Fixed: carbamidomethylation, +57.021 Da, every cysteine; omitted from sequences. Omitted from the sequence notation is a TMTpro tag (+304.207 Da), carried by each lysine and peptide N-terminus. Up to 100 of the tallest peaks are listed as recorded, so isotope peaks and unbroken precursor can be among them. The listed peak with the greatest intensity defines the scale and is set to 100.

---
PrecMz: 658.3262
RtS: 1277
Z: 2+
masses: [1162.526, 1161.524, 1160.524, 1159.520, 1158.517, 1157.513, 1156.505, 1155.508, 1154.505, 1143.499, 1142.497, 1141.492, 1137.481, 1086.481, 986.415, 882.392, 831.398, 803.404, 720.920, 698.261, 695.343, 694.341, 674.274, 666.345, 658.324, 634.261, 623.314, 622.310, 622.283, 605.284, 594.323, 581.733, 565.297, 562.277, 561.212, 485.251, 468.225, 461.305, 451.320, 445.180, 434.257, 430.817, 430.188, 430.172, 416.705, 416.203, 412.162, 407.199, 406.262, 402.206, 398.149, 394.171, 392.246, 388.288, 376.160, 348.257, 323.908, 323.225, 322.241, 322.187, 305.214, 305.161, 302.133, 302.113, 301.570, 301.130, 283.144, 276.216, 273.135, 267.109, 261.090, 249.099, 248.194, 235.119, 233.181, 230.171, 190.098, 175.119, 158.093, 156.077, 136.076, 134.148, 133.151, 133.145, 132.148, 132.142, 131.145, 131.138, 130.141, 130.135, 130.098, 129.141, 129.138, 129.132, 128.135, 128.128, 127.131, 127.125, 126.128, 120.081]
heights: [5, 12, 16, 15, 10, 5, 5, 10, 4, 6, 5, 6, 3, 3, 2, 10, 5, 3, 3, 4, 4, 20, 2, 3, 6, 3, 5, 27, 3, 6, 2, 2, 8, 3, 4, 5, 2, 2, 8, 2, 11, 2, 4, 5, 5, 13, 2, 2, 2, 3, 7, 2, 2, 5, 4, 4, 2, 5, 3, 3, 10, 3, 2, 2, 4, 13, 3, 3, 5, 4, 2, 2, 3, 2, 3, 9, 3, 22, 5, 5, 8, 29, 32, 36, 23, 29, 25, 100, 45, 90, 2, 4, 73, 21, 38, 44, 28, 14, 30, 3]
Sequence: EMEHYFR (firm, 98%)
Chemical formula: C53[13C]7H87N13[15N]2O16S; Explained intensity: 78%; Cleavages seen: 6 of 6; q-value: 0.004; Observed mass: 1314.638 Da; Order not shown by the fragments: none
Fragment annotation: reporter ion (131.138), reporter ion (130.135), reporter ion (129.138), reporter ion (130.141), reporter ion (128.128), reporter ion (128.135), reporter ion (133.145), reporter ion (133.151), reporter ion (126.128), reporter ion (132.142), reporter ion (134.148), reporter ion (127.131), y4 (622.310), reporter ion (131.145), reporter ion (132.148), y1 (175.119), reporter ion (129.132), b3 (694.341), reporter ion (127.125), b4++ (416.203), b1 (434.257), y6 (882.392), intact tag (305.214), imm Y (136.076), b2 (565.297), MEH internal (398.149), prec++ (658.324), y4-NH3 (605.284), y1-NH3 (158.093), y4 isotope (623.314), b4 (831.398), b4++ isotope (416.705), y3 (485.251), EHY internal (430.172), b3 isotope (695.343), MEHY internal (561.212), reporter ion (129.141), a4 (803.404), a3 (666.345), y2-NH3 (305.161), y2 (322.187), imm F (120.081), a1 (406.262), b4-H2O++ (407.199), EHY-H2O internal (412.162), y3-NH3 (468.225)

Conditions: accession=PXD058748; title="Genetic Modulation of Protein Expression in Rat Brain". Taxonomy: Rattus norvegicus. Recorded for this sample: material: whole brain. Protease for the digest: trypsin. How were the spectra acquired? On Orbitrap Fusion, using HCD.